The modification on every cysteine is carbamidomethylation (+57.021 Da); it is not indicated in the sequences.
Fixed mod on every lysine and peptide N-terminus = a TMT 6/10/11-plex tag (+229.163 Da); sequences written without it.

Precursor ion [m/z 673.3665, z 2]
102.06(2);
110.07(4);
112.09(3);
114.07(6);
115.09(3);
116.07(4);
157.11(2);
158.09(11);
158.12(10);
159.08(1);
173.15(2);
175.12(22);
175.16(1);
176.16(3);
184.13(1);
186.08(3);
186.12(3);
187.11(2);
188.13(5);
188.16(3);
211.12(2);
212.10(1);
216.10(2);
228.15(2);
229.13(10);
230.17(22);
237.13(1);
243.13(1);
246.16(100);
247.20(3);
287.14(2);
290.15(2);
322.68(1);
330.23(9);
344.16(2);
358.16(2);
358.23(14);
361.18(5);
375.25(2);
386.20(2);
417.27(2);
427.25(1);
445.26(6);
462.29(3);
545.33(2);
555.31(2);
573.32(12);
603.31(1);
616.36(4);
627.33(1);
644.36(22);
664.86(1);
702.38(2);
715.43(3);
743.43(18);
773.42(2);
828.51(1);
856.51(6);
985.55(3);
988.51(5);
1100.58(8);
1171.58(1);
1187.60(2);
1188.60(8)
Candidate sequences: {"QSQAVIEDAR": 0.99}
Modifications: only the fixed ones
Molecular formula: C53[13C]4H97N16[15N]O20
Theoretical neutral mass: 1344.7200 Da
Precursor mass error: -1.2 ppm
Share of listed intensity explained: 80%
Bonds covered: 9 of 9
Protein: Ras GTPase-activating-like protein IQGAP2 (Iqgap2, Q3UQ44)
Residues: 1355-1364
Species: Mus musculus
Measured neutral mass: 1344.718 Da
Ion assignments:
- 175.12: y1
- 246.16: y2
- 361.18: y3
- 603.31: y5
- 702.38: y6
- 773.42: y7
- 988.51: y9
- 358.23: b1
- 445.26: b2
- 573.32: b3
- 644.36: b4
- 743.43: b5
- 856.51: b6
- 985.55: b7
- 1100.58: b8
- 157.11: y1-H2O
- 158.09: y1-NH3
- 228.15: y2-H2O
- 229.13: y2-NH3
- 344.16: y3-NH3
- 427.25: b2-H2O
- 555.31: b3-H2O
- 627.33: b4-NH3
- 330.23: a1
- 417.27: a2
- 545.33: a3
- 616.36: a4
- 715.43: a5
- 828.51: a6
- 664.86: p-NH3 2+
- 216.10: int(SQ)
- 243.13: int(IE)
- 287.14: int(SQA)
- 358.16: int(IED)
- 386.20: int(SQAV)
- 102.06: Imm-E
- 112.09: Imm-R-NH3
- 230.17: intact tag

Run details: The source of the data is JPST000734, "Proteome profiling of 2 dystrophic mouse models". The sample was sourced from Mus musculus. Sample details: strain: C57BL/6 background; material: tibialis anterior muscle; health: mixed: healthy and Duchenne muscular dystrophy models; multiplexed genotypes: wild type, mdx, mdx52 (3 mice each); fraction: IEF fraction 40. For digestion, trypsin was used. Recorded with HCD fragmentation (instrument: Q Exactive).